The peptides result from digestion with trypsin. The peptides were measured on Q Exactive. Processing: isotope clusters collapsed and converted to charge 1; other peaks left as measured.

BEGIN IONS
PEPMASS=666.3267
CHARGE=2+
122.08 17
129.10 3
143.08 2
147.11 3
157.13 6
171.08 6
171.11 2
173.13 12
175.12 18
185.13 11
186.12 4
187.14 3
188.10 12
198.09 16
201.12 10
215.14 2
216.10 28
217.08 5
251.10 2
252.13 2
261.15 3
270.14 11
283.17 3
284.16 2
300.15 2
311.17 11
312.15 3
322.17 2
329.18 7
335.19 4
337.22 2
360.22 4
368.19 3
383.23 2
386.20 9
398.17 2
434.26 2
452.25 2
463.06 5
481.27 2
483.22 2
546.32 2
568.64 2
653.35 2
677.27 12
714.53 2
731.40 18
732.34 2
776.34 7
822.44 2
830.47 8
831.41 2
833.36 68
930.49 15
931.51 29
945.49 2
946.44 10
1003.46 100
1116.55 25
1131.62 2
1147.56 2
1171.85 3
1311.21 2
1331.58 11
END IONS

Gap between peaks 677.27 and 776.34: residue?
A residue mass of 99.07, that of valine (V), matches the observed gap of 99.07.

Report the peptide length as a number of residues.
Residue count: 12.

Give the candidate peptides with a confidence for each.
NTIGIGVEEEDR - 0.99

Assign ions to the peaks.
171.11: internal IG, 175.12: y_1, 187.14: internal TI-CO, 188.10: a_2, 198.09: b_2-H2O, 215.14: internal TI, 216.10: b_2, 311.17: b_3-H2O, 312.15: b_3-NH3, 329.18: b_3, 368.19: b_4-H2O, 386.20: b_4, 481.27: b_5-H2O, 677.27: y_5, 776.34: y_6, 833.36: y_7, 946.44: y_8, 1003.46: y_9, 1116.55: y_10

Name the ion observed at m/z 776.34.
At m/z 776.34 the ion is y_6, which denotes the last 6 residues (VEEEDR), charge 1+.

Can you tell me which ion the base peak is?
The annotation at m/z 1003.46 is y_9, which stands for the last 9 residues (GIGVEEEDR), charge 1+.

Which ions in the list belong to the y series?
y1, y5, y6, y7, y8, y9 and y10.